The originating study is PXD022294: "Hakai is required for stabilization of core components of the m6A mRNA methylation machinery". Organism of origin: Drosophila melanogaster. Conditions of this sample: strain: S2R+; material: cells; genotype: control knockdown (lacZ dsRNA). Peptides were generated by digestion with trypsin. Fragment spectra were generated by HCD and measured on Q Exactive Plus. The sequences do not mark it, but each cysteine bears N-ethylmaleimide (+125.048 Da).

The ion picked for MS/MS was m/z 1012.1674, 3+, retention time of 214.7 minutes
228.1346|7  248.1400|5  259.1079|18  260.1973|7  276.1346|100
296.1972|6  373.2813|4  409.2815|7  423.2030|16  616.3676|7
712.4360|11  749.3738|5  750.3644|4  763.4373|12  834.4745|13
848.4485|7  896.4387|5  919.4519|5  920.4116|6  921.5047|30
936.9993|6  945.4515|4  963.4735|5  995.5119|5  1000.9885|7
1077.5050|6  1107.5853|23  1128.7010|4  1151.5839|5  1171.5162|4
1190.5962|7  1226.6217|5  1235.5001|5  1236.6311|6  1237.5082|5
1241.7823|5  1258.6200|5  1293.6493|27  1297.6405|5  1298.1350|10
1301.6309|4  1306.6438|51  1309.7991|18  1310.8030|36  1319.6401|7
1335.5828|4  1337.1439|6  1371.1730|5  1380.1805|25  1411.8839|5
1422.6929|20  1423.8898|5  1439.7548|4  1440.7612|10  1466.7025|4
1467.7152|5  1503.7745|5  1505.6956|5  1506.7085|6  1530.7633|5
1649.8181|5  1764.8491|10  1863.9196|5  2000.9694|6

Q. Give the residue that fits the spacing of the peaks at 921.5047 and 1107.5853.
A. The observed gap, 186.0806, agrees with the residue mass of tryptophan (W), 186.0793.

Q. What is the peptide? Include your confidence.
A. FQFPNTWLHVDNIEGEWSAFNEIIK
Estimated confidence: 0.99

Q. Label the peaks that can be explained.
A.
276.1346  b2
1306.6438  y22²⁺
921.5047  y8
1293.6493  y11
1380.1805  y23²⁺
1107.5853  y9
1422.6929  y12
259.1079  b2-NH3
423.2030  b3
834.4745  y7
763.4373  y6
1298.1350  y22-NH3²⁺
1764.8491  y15
228.1346  internal-NI
260.1973  y2
616.3676  y5
1000.9885  y17²⁺
1236.6311  y10
2000.9694  y17
1863.9196  y16
1297.6405  y22-H2O²⁺
749.3738  internal-PNTWLH
248.1400  a2
1649.8181  y14
1371.1730  y23-H2O²⁺
750.3644  b12²⁺
373.2813  y3

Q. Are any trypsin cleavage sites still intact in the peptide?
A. Zero.